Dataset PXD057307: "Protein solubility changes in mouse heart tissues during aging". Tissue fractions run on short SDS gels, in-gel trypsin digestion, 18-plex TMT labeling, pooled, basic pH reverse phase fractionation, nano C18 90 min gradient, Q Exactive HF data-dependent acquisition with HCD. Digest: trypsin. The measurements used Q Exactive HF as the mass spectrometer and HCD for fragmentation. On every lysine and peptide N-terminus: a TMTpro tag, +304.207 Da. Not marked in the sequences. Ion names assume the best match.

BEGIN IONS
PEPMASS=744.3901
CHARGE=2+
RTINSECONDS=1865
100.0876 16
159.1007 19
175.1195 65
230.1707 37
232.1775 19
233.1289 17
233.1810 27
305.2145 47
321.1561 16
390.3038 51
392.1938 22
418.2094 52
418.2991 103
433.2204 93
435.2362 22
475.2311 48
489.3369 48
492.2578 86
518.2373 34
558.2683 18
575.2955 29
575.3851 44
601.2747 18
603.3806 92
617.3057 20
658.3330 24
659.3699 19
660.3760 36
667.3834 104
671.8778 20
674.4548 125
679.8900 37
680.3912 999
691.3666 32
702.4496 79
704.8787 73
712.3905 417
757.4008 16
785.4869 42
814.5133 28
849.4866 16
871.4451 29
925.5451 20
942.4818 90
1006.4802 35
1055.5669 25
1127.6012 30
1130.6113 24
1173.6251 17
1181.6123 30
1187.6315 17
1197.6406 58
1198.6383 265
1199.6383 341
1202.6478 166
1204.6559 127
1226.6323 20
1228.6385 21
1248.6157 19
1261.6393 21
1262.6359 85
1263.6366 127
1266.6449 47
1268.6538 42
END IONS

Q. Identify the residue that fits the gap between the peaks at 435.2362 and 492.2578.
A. Between the peaks lies a gap of 57.0216, matching glycine (G), for which the residue mass is 57.0215.

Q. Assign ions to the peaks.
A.
175.1195 y1 +R
435.2362 y3 +PY
492.2578 y4 +G
418.2991 b1 +L
489.3369 b2 +A
603.3806 b3 +N
702.4496 b4 +V
849.4866 b5 +M[Oxidation]
321.1561 y2-NH3
418.2094 y3-NH3
475.2311 y4-NH3
575.2955 y5-CH4SO
1006.4802 y9-CH4SO
785.4869 b5-CH4SO
390.3038 a1
575.3851 a3
674.4548 a4
712.3905 prec-CH4SO(2+)
305.2145 cleaved tag

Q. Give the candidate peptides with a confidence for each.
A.
- LANVM[Oxidation]M[Oxidation]GPYR (prob. 0.99)

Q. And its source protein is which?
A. Vinculin (Vcl, Q64727), residues 529 to 538.

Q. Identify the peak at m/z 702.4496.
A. The peak at m/z 702.4496 is assigned to b4, which represents the first 4 residues (LANV), charge 1+.

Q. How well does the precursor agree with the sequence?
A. Calc. m/z 744.3871, error +4.0 ppm.

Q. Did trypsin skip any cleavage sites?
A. No, none.